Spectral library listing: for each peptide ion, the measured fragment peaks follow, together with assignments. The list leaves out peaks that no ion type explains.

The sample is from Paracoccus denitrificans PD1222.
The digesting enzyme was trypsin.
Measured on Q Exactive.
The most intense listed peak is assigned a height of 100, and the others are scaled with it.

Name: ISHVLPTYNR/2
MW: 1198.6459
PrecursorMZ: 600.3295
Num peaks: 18
86.097 50 imm L/I
110.072 79 imm H
136.076 6 imm Y
158.092 6 y(1)-NH3
175.119 31 y(1)
197.104 6 int SH-CO
209.140 26 int HV-CO
225.098 22 int SH
237.135 23 int HV
320.172 28 b(3)-H2O
324.168 19 int SHV
338.182 54 b(3)
409.259 9 a(4)
437.251 30 b(4)
500.274 26 y(8)^2+
650.328 100 y(5)
763.410 72 y(6)
862.476 40 y(7)
Confidence: secure

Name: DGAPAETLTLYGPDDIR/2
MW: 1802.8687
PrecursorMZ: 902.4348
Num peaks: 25
136.077 5 imm Y
141.103 17 int AP-CO
169.097 41 int AP
173.056 32 b(2)
175.119 24 y(1)
244.093 13 b(3)
288.203 100 y(2)
298.141 62 int PAE
341.146 13 b(4)
399.188 29 int PAET
403.230 15 y(3)
512.270 5 int PAETL
613.318 10 int PAETLT
615.312 18 y(5)
672.332 95 y(6)
737.352 5 b(8)-H2O
835.394 92 y(7)
838.399 5 b(9)-H2O
948.479 34 y(8)
1049.529 74 y(9)
1162.613 34 y(10)
1263.657 47 y(11)
1463.742 15 y(13)
1560.794 11 y(14)
1561.798 12 y(14) 13C
Confidence: probable

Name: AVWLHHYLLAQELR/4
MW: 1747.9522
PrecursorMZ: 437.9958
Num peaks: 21
136.076 65 imm Y
143.118 81 a(2)
157.134 30 int LA-CO
158.093 18 y(1)-NH3
159.092 46 imm W
171.113 21 b(2)
175.119 100 y(1)
185.128 7 int LA
288.203 88 y(2)
399.236 9 y(3)-H2O
417.247 75 y(3)
454.232 27 b(7)^2+
454.734 27 b(7)^2+ 13C
510.777 33 b(8)^2+
528.277 60 y(4)-NH3
545.306 25 y(4)
567.318 8 b(9)^2+
599.314 8 y(5)-NH3
616.344 19 y(5)
744.395 31 b(6)
1020.550 7 b(8)
Confidence: secure